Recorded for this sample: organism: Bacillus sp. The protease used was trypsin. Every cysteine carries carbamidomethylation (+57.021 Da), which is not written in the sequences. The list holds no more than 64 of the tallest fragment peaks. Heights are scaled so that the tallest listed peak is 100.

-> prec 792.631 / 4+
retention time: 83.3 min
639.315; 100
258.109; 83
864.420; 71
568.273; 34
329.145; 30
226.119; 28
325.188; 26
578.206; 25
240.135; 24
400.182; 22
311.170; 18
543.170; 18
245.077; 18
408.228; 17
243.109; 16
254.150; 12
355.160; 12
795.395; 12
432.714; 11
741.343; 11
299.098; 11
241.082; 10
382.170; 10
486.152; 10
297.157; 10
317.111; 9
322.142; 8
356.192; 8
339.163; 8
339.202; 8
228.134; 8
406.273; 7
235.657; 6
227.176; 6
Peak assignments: [(578.206, "y6"), (329.145, "b4"), (400.182, "b5"), (568.273, "b7"), (639.315, "b8"), (864.420, "b10"), (245.077, "y2-NH3"), (382.170, "b5-H2O"), (226.119, "internal-PQ"), (227.176, "internal-LL"), (228.134, "internal-QV"), (240.135, "internal-APA"), (243.109, "internal-NAG"), (258.109, "internal-AGE"), (297.157, "internal-APQ"), (299.098, "internal-SDN-H2O"), (311.170, "internal-APAA"), (317.111, "internal-SDN"), (325.188, "internal-PQV"), (355.160, "internal-GEAP"), (356.192, "internal-LNAG")]
Peptide matches:
#1 AAGEAPAAPQVTAEDASASLAELLNAGLGGSDNE (confidence 60%)
#2 anything else (confidence 40%)
Precursor neutral mass: 3166.495 Da